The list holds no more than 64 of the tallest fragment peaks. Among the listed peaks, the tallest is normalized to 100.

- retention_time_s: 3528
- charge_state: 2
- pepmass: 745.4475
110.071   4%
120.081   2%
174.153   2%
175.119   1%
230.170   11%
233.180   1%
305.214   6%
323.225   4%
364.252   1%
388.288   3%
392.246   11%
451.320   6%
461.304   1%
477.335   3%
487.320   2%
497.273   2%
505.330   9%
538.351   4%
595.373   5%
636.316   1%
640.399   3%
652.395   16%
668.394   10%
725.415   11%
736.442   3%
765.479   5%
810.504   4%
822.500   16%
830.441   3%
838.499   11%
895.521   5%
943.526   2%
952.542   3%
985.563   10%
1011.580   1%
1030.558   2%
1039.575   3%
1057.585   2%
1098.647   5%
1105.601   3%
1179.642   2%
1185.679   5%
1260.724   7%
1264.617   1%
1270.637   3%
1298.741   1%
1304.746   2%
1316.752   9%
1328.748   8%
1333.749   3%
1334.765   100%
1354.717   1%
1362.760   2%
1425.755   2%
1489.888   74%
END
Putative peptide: (tmtpro)-SLYGLGGSK(tmtpro) [99%]
Mods: a TMTpro tag on the N-terminus and a TMTpro tag on K9; Calculated monoisotopic mass: 1488.8797 Da; Measured neutral mass: 1488.880 Da
Annotation: 305.214 -> whole tag, 364.252 -> a_1, 392.246 -> b_1, 451.320 -> y_1, 477.335 -> a_2, 487.320 -> b_2-H2O, 505.330 -> b_2, 538.351 -> y_2, 595.373 -> y_3, 640.399 -> a_3, 652.395 -> y_4, 668.394 -> b_3, 725.415 -> b_4, 736.442 -> p-H2O++, 765.479 -> y_5, 810.504 -> a_5, 822.500 -> y_6, 838.499 -> b_5, 895.521 -> b_6, 952.542 -> b_7, 985.563 -> y_7, 1011.580 -> a_8, 1039.575 -> b_8, 1098.647 -> y_8, 1489.888 -> p

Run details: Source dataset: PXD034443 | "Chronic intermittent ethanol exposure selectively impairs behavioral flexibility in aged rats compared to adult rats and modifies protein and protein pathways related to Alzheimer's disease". Sample: Rattus norvegicus. The sample was digested using trypsin. Spectrometer: Q Exactive HF.